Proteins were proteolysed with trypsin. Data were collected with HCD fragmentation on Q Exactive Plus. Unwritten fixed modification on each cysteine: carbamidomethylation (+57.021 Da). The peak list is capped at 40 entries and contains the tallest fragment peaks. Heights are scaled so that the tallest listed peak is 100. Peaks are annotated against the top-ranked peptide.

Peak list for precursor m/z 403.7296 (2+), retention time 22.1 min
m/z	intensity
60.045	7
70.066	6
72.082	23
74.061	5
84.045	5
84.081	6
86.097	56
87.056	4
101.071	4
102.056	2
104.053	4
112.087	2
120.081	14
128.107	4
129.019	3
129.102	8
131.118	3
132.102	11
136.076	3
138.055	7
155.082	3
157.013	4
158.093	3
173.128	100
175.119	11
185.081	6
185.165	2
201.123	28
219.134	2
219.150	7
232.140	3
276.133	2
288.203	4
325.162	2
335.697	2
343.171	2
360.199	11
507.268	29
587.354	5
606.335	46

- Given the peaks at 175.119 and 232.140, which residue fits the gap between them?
  Measured gap 57.021 versus residue mass 57.021: a match to glycine (G).

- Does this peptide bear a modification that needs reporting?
  No.

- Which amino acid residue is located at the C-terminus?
  Arginine (R).

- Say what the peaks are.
  60.045 is a1, 72.082 is imm(V), 84.045 is imm(Q-NH3), 86.097 is imm(L/I), 101.071 is imm(Q), 112.087 is imm(R-NH3), 120.081 is imm(F), 158.093 is y1-NH3, 173.128 is a2, 175.119 is y1, 201.123 is b2, 232.140 is y2, 276.133 is FQ internal, 343.171 is y3-NH3, 360.199 is y3, 507.268 is y4, 606.335 is y5

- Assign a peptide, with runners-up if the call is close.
  SIVFQGR, almost certain, 99%

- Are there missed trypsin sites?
  None.

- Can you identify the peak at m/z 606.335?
  The peak at m/z 606.335 is the ion y5, which here means the last 5 residues (VFQGR), charge 1+.

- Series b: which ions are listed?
  b2.

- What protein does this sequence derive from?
  Cell division coordinator CpoB (ybgF, A0A0H3CBB8), residues 51 to 57.